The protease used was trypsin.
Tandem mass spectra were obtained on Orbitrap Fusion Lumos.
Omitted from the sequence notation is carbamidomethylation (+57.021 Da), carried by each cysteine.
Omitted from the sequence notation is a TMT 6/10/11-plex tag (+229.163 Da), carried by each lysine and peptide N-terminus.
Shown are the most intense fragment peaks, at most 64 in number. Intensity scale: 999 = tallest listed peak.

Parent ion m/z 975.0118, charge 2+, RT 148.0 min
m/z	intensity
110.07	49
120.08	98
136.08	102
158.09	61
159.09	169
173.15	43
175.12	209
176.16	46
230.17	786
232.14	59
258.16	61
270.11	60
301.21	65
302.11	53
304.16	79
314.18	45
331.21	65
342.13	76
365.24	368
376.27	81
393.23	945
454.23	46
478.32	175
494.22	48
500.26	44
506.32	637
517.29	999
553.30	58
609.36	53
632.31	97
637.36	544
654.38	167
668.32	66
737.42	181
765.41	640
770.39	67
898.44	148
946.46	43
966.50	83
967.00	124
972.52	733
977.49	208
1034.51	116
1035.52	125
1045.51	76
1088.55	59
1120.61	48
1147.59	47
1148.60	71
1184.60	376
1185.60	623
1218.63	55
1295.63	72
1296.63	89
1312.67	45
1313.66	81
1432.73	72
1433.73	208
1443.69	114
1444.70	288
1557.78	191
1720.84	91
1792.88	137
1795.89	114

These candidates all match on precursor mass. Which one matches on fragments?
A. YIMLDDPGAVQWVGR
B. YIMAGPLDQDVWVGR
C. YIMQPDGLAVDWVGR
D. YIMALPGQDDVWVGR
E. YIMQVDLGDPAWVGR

Answer: C
b and y ions matched in the spectrum: 10 for A, 13 for B, 18 for C, 11 for D and 12 for E.

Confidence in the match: 99%
Fragment annotation:
| m/z | ion |
|---|---|
| 517.29 | y4 |
| 393.23 | b1 |
| 230.17 | intact tag |
| 972.52 | y9 |
| 765.41 | b4 |
| 506.32 | b2 |
| 637.36 | b3 |
| 1184.60 | y11 |
| 365.24 | a1 |
| 175.12 | y1 |
| 977.49 | b6 |
| 737.42 | a4 |
| 478.32 | a2 |
| 159.09 | immonium W |
| 1035.52 | b7 M+1 |
| 967.00 | precursor-17(2+) M+1 |
| 1034.51 | b7 |
| 1443.69 | y13 |
| 136.08 | immonium Y |
| 632.31 | y5 |
| 966.50 | precursor-17(2+) |
| 1295.63 | y12-17 |
| 1432.73 | b11 |
| 770.39 | y14-17(2+) |
| 331.21 | y3 |
| 158.09 | y1-17 |
| 270.11 | PDG internal |
| 232.14 | y2 |
| 553.30 | PDGLAV internal |
| 1218.63 | b9 |
| 609.36 | a3 |
| 302.11 | DW internal |
| 1147.59 | b8 |
| 454.23 | PDGLA internal |
| 314.18 | y3-17 |
| 1312.67 | y12 |
| 500.26 | y4-17 |